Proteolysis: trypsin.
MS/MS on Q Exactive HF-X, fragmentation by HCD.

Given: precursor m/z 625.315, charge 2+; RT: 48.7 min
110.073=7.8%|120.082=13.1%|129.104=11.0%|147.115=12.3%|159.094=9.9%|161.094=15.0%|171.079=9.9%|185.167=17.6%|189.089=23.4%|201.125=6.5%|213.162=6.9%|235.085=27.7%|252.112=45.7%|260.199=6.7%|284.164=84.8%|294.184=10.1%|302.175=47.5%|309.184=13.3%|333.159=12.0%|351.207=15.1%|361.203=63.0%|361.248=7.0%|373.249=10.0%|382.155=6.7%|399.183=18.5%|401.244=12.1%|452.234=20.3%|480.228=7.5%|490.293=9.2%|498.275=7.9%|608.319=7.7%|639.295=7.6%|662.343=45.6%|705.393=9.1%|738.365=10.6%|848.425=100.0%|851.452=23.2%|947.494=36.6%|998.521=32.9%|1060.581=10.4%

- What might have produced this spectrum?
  {"NHFLVYDWR": "99%"}

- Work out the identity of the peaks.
  110.073 is imm. H, 120.082 is imm. F, 159.094 is imm. W, 235.085 is b2-NH3, 252.112 is b2, 361.203 is y2, 382.155 is b3-NH3, 399.183 is b3, 639.295 is y4, 738.365 is y5, 851.452 is y6, 998.521 is y7
Likely also present: TSLVWGDETIK (2+, m/z 624.84): 147.115 is y1, 189.089 is b2, 260.199 is y2, 302.175 is b3, 361.248 is y3, 401.244 is b4, 490.293 is y4, 662.343 is y6, 848.425 is y7, 947.494 is y8, 1060.581 is y9